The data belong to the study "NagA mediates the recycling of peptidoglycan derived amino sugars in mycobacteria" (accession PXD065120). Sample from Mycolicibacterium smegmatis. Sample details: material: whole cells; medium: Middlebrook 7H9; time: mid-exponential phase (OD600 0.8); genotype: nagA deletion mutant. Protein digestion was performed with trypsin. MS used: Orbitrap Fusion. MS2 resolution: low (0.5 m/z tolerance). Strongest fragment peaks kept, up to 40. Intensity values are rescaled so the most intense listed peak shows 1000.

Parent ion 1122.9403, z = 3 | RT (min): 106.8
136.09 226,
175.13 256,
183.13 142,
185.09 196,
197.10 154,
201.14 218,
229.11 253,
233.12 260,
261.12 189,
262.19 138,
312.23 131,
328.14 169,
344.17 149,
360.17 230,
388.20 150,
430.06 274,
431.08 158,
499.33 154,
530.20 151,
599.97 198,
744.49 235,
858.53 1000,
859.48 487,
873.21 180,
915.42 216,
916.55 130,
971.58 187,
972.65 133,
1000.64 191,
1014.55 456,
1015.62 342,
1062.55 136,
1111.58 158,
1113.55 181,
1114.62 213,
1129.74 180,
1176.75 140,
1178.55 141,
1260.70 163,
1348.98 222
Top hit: AGGMALVAAAAARPEPIPVYAEMSAINPVFLLR (confidence 0.90)
Modified residues: none
Precursor mass error: -0.0 ppm
Explained intensity: 46%
Bonds covered: 10 of 32
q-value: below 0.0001
Observed mass: 3365.799 Da
Order taken from the database: A1-A5, L6-A8, A9-R13, P14-E22, S24-A25, P28-F30
Fragment matches: 175.13: y1; 201.14: y3^2+; 744.49: y6; 858.53: y7; 430.06: y7^2+; 971.58: y8; 1129.74: y10; 1260.70: y11; 1348.98: y25^2+; 388.20: b5; 1111.58: b13; 360.17: a5; 136.09: immonium Y; 859.48: y7 13C; 972.65: y8 13C